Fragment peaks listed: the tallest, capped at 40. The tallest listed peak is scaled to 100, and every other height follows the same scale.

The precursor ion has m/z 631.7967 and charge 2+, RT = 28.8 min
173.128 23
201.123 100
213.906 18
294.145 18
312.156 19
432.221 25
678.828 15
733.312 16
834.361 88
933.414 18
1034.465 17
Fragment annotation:
* 432.221 = y4
* 733.312 = y7
* 834.361 = y8
* 312.156 = b3-H2O
* 201.123 = a2
Best match: EVTVTDADGAER - 0.90
PTMs: none
Explained intensity: 69%
Cleavages seen: 3 of 11
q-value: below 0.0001
Observed mass: 1261.579 Da

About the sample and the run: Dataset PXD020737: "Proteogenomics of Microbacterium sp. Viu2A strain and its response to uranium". Organism of origin: Microbacterium sp. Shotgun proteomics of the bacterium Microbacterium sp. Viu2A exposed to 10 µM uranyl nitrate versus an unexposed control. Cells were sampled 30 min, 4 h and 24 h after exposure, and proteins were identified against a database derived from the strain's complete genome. Conditions of this sample: strain: Viu2A. The proteins were cleaved with trypsin. Spectrometer: Q Exactive HF.